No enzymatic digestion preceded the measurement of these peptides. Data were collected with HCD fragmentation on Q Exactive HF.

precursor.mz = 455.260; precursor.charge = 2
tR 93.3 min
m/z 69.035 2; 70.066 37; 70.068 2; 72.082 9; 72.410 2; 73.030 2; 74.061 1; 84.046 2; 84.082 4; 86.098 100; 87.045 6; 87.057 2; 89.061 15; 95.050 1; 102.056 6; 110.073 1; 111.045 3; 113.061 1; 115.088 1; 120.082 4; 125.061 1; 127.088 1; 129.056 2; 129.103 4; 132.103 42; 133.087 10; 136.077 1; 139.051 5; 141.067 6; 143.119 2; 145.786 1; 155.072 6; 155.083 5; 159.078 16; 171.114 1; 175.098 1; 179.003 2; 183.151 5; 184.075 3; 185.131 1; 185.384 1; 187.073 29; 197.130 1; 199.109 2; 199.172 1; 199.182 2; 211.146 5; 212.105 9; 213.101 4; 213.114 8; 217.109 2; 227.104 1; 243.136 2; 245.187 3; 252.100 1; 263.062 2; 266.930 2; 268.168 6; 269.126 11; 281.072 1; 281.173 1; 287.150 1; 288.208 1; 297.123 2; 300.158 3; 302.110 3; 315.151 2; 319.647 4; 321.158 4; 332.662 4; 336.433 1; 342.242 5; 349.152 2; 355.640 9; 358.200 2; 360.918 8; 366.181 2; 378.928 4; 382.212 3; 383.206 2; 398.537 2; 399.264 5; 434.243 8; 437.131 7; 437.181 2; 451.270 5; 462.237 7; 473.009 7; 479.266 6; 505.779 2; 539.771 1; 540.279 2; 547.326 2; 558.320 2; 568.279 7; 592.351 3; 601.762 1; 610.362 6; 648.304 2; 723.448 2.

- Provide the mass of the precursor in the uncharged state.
  908.505 Da = 2 × (m/z − 1.00728).

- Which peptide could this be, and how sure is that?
  GELPNGPLL [0.99]

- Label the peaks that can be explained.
  * 132.103 = y1
* 245.187 = y2
* 342.242 = y3
* 399.264 = y4
* 610.362 = y6
* 723.448 = y7
* 187.073 = b2
* 300.158 = b3
* 568.279 = b6
* 648.304 = b7-NH3
* 159.078 = a2
* 540.279 = a6
* 127.088 = GP-CO internal
* 155.083 = GP internal
* 183.151 = LP-CO internal
* 211.146 = LP internal
* 212.105 = PN internal
* 243.136 = EL internal
* 268.168 = GPL internal
* 269.126 = PNG internal
* 366.181 = PNGP internal
* 382.212 = LPNG internal
* 479.266 = PNGPL internal
* 70.066 = Imm-P
* 84.046 = Imm-E-H2O
* 86.098 = Imm-L/I
* 87.057 = Imm-N
* 102.056 = Imm-E